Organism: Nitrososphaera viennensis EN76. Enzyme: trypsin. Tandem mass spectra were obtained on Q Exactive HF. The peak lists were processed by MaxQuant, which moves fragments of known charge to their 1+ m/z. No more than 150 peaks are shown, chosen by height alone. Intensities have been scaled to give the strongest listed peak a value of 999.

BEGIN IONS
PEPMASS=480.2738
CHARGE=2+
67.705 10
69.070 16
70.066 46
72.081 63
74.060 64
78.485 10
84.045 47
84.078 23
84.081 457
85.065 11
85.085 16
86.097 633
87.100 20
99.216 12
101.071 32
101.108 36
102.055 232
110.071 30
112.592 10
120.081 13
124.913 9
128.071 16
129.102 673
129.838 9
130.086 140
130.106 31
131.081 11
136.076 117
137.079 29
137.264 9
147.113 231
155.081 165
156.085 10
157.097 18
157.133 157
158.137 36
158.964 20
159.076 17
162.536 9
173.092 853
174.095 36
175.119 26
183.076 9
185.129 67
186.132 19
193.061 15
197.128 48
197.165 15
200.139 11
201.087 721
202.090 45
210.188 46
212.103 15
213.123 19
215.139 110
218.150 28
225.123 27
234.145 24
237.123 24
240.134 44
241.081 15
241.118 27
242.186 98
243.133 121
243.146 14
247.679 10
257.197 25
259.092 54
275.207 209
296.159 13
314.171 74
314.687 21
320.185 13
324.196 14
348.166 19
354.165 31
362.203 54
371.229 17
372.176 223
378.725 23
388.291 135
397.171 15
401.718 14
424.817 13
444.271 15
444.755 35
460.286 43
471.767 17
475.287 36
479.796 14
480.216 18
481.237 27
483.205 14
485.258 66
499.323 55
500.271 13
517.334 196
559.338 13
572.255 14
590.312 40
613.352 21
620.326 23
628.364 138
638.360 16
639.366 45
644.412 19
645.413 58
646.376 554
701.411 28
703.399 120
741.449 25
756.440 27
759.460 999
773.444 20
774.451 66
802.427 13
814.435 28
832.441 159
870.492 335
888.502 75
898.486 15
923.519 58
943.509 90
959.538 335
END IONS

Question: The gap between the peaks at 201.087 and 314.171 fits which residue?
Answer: Delta = 113.084; match: leucine or isoleucine (L/I) (residue mass 113.084).

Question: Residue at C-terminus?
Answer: Lysine, written K.

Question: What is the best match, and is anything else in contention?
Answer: AEIEELKK
Certainty: 99%

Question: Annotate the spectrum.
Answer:
  84.045 E-H2O immonium
  84.081 K-NH3 immonium
  85.085 K-NH3 immonium iso1
  86.097 L/I immonium
  87.100 L/I immonium iso1
  101.108 K immonium
  102.055 E immonium
  129.102 y1-H2O
  130.086 y1-NH3
  130.106 y1-H2O iso1
  147.113 y1
  173.092 a2
  174.095 a2 iso1
  183.076 b2-H2O
  201.087 b2
  202.090 b2 iso1
  215.139 EI-CO internal
  225.123 EI-H2O internal
  241.081 EE-H2O internal
  242.186 LK internal
  243.133 EI internal
  257.197 y2-H2O
  259.092 EE internal
  275.207 y2
  296.159 b3-H2O
  314.171 b3
  314.687 y5-H2O++
  354.165 EIE-H2O internal
  371.229 y6-H2O++
  372.176 EIE internal
  388.291 y3
  444.755 y7++
  485.258 IEEL internal
  499.323 y4-H2O
  500.271 EELK internal
  517.334 y4
  572.255 b5
  628.364 y5-H2O
  646.376 y5
  741.449 y6-H2O
  759.460 y6
  870.492 y7-H2O
  888.502 y7
  959.538 prec